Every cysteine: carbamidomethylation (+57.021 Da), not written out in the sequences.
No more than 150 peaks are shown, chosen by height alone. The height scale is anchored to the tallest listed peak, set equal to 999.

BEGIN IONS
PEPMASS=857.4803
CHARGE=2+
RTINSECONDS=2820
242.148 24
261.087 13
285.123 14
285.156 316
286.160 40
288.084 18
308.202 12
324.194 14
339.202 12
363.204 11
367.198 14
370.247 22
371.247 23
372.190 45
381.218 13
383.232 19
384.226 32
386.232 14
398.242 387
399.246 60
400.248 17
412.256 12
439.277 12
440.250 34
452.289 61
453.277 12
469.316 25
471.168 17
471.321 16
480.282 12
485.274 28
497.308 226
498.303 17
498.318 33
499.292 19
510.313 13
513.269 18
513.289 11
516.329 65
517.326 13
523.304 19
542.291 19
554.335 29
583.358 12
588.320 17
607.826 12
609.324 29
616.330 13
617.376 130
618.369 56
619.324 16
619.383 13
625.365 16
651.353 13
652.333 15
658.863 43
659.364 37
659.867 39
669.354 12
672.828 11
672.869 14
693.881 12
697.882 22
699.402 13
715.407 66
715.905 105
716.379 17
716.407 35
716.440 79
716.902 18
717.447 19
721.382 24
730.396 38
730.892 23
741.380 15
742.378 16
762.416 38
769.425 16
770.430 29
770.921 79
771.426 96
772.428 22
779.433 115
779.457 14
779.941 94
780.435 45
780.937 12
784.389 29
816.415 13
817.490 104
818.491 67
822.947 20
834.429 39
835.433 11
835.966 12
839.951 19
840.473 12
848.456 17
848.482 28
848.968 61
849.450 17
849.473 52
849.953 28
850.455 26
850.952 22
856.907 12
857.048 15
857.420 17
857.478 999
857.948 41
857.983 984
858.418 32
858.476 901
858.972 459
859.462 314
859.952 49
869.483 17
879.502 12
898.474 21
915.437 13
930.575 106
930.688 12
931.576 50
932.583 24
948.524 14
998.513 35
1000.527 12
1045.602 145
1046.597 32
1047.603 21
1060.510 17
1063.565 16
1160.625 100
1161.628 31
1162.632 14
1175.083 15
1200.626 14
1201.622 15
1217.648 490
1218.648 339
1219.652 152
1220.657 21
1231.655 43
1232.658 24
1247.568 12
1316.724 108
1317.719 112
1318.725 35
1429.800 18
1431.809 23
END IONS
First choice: GVQLVGDDLTVTNVKR
Conf.: confident, 99%
Monoisotopic mass: 1712.9421 Da
Cleavages seen: 12 of 15
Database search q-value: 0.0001
Precursor neutral mass: 1712.946 Da
Order taken from the database: G1-V2, N13-K15
Interpreted peaks: 516.329 y4; 617.376 y5; 716.440 y6; 817.490 y7; 930.575 y8; 1045.602 y9; 523.304 y9^2; 1160.625 y10; 1217.648 y11; 609.324 y11^2; 1316.724 y12; 658.863 y12^2; 1429.800 y13; 715.407 y13^2; 779.433 y14^2; 285.156 b3; 398.242 b4; 497.308 b5; 554.335 b6; 669.354 b7; 784.389 b8; 998.513 b10; 770.430 b15^2; 498.318 y4-18; 499.292 y4-17; 1200.626 y11-17; 770.921 y14-17^2; 381.218 b4-17; 480.282 b5-17; 651.353 b7-18; 652.333 b7-17; 370.247 a4; 469.316 a5; 848.482 precursor-18^2; 848.968 precursor-17^2; 857.478 precursor^2; 288.084 int. GDD; 286.160 b3+i; 399.246 b4+i; 400.248 b4+2i; 659.364 y12^2+i; 659.867 y12^2+2i; 715.905 y13^2+i; 716.407 y13^2+2i; 717.447 y6+i; 771.426 y14-17^2+i; 779.941 y14^2+i; 780.435 y14^2+2i; 780.937 y14^2+3i; 818.491 y7+i; 849.473 precursor-17^2+i; 857.983 precursor^2+i; 931.576 y8+i; 932.583 y8+2i; 1046.597 y9+i; 1047.603 y9+2i; 1161.628 y10+i; 1162.632 y10+2i; 1201.622 y11-17+i; 1218.648 y11+i; 1219.652 y11+2i; 1220.657 y11+3i; 1317.719 y12+i; 1318.725 y12+2i

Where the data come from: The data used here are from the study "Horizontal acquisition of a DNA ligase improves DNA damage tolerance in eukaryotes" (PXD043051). The material is from Adineta vaga. Soluble protein extraction by Dounce lysis, dialysis, FASP tryptic digestion, nanoUHPLC (C18 25 cm) on timsTOF Pro (Bruker) nanoLC-MS/MS. The sample: material: whole animal soluble protein extract. The peptides result from digestion with trypsin. Acquisition was done on timsTOF Pro.